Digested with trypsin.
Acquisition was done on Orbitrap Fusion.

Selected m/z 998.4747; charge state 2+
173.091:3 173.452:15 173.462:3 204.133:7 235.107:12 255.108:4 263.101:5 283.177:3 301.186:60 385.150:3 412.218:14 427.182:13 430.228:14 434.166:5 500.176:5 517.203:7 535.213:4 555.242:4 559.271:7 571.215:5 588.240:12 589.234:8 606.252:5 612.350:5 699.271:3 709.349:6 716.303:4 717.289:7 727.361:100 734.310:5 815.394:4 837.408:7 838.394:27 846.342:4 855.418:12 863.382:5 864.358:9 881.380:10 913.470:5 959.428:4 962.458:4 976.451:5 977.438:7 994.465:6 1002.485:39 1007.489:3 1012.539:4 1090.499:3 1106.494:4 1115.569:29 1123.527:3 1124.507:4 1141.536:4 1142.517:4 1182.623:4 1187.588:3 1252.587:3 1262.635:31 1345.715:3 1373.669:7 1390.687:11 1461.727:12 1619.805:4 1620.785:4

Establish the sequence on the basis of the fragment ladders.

Precursor at m/z 998.4747 and 2+, hence neutral mass 1994.935 Da.

y ions, from the C-terminus, starting at water plus a proton (19.018):
y2 204.133: +185.115 = a gap, perhaps G + K
y3 301.186: +97.053 = P
y4 430.228: +129.042 = E
y5 559.271: +129.043 = E
y7 727.361: +168.090 = a gap, perhaps A + P
y8 855.418: +128.057 = Q
y9 1002.485: +147.067 = F
y10 1115.569: +113.084 = L/I
y11 1262.635: +147.066 = F
y12 1390.687: +128.052 = Q
y13 1461.727: +71.040 = A
y15 1619.805: +158.078 = a gap, perhaps A + S, or G + T
Delta (MH+ - last y): 376.14 = a gap, left open

b ions, from the N-terminus, starting at a proton (1.007):
b2 263.101: +262.094 = a gap, perhaps D + F, or M + M
b4 434.166: +171.065 = a gap, perhaps G + N
b5 535.213: +101.047 = T
b6 606.252: +71.039 = A
b7 734.310: +128.058 = Q
b8 881.380: +147.070 = F
b9 994.465: +113.085 = L/I
b10 1141.536: +147.071 = F

Between the cleavages of b 263.101 and y 1619.805, by the precursor mass: 114.04 = N
Between the cleavages of b 434.166 and y 1619.805, by the precursor mass: 57.02 = G

Putting the steps together: (262.094 Da)NGTAQFLFQ(168.090 Da)EEP(185.115 Da). This is not a full sequence. Any L could be I.

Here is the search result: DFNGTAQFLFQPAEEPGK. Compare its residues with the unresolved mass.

Gap 262.094 -> DF (262.095)
Gap 168.090 -> PA (168.090)
Gap 185.115 -> GK (185.116)
Total: 1994.937 Da calculated, 1994.935 Da from the precursor.

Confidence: confident
Peak annotations: 727.36: y7, 301.19: y3, 1002.49: y9, 1262.64: y11, 1115.57: y10, 838.39: y8-17, 412.22: y4-18, 430.23: y4, 427.18: int PAEE, 1461.73: y13, 588.24: b6-18, 235.11: a2, 855.42: y8, 1390.69: y12, 881.38: b8, 864.36: b8-17, 837.41: y8-18, 204.13: y2, 977.44: b9-17, 1373.67: y12-17, 559.27: y5, 517.20: b5-18, 717.29: b7-17, 994.47: b9, 709.35: y7-18, 734.31: b7, 263.10: b2, 606.25: b6, 434.17: b4, 976.45: b9-18, 535.21: b5, 716.30: b7-18, 1141.54: b10, 1124.51: b10-17, 1619.81: y15, 283.18: y3-18, 1123.53: b10-18, 173.09: int TA